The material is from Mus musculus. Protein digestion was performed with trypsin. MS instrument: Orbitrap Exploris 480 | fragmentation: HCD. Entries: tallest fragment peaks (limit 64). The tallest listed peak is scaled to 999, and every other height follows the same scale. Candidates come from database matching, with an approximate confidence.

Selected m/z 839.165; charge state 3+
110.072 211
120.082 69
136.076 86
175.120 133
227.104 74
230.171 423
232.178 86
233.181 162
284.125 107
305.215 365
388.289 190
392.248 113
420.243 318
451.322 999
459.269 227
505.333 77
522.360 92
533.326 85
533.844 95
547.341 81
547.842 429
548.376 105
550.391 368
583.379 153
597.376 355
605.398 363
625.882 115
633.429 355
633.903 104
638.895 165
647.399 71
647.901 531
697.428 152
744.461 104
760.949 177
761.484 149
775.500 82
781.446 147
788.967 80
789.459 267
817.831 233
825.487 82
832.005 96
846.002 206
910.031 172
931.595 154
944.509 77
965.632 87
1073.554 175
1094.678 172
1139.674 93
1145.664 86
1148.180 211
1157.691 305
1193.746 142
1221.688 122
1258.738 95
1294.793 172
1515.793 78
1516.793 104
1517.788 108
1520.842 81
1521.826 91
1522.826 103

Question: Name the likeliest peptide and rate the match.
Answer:
1. [TMTpro]-DLK[TMTpro]EVTPEGLQM[Oxidation]VK[TMTpro]: 99%

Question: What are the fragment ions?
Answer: 451.322 (y1), 550.391 (y2), 697.428 (y3), 825.487 (y4), 1221.688 (y8), 420.243 (b1), 533.326 (b2), 965.632 (b3), 1094.678 (b4), 547.842 (b4(2+)), 1193.746 (b5), 597.376 (b5(2+)), 1294.793 (b6), 647.901 (b6(2+)), 760.949 (b8(2+)), 789.459 (b9(2+)), 846.002 (b10(2+)), 910.031 (b11(2+)), 633.429 (y3-CH4SO), 761.484 (y4-CH4SO), 931.595 (y6-CH4SO), 1157.691 (y8-CH4SO), 1258.738 (y9-CH4SO), 638.895 (b6-H2O(2+)), 392.248 (a1), 505.333 (a2), 817.831 (parent-CH4SO(3+)), 227.104 (internal-PE), 284.125 (internal-PEG), 305.215 (tag ion)

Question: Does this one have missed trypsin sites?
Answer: Yes, 1: after K3.

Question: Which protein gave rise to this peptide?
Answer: Bifunctional phosphoribosylaminoimidazole carboxylase/phosphoribosylaminoimidazole succinocarboxamide synthetase (Paics, Q9DCL9), residues 233 to 246.